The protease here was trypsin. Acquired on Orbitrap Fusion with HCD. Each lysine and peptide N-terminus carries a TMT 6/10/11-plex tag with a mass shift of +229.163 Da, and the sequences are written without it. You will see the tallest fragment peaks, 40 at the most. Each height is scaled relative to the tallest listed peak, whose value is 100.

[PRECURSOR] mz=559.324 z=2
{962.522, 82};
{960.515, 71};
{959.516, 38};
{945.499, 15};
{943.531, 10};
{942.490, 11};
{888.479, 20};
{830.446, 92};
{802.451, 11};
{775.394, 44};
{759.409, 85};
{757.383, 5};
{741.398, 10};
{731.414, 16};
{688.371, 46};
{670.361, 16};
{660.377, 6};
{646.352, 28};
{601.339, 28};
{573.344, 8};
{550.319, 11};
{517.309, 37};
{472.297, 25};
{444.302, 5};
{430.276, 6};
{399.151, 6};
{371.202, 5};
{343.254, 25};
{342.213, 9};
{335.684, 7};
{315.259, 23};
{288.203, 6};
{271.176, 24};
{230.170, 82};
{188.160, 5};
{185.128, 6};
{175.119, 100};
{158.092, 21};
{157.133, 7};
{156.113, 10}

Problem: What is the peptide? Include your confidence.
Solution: IEESAALR 99%

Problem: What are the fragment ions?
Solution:
157.133: internal AL-CO
158.092: y1-NH3+
175.119: y1+
185.128: internal AL
230.170: intact tag
271.176: y2-NH3+
288.203: y2+
315.259: a1+
342.213: y3-NH3+
343.254: b1+
430.276: y4+
444.302: a2+
472.297: b2+
517.309: y5+
550.319: precursor-H2O++
573.344: a3+
601.339: b3+
646.352: y6+
660.377: a4+
670.361: b4-H2O+
688.371: b4+
731.414: a5+
741.398: b5-H2O+
757.383: y7-H2O+
759.409: b5+
775.394: y7+
802.451: a6+
830.446: b6+
943.531: b7+

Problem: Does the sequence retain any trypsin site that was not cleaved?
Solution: None.